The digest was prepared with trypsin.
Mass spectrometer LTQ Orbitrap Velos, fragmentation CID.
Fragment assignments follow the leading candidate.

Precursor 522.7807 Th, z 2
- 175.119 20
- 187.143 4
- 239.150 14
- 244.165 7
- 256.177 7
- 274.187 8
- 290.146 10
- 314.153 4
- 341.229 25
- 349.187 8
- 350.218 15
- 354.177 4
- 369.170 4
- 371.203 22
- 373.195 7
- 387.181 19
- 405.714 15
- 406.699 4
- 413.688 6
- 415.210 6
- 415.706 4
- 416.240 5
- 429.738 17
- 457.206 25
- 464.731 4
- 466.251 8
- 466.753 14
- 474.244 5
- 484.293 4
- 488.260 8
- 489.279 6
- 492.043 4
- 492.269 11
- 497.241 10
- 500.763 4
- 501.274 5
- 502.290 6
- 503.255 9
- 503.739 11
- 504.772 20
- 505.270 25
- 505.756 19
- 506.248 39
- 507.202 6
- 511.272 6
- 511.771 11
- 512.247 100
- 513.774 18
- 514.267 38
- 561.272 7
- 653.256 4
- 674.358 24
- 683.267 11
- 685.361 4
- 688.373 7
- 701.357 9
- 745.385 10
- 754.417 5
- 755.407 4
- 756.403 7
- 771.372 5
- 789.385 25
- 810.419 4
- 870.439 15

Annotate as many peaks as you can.
175.119,y1 +R
474.244,y4 +NAN
561.272,y5 +S
674.358,y6 +L
789.385,y7 +D
256.177,b2 +VR
371.203,b3 +D
484.293,b4 +L
685.361,b6 +SN
756.403,b7 +A
870.439,b8 +N
771.372,y7-H2O
464.731,y8-NH3(2+)
239.150,b2-NH3
354.177,b3-NH3
513.774,precursor-H2O(2+)
514.267,precursor-NH3(2+)

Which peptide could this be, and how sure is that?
{"VRDLSNANR": "high"}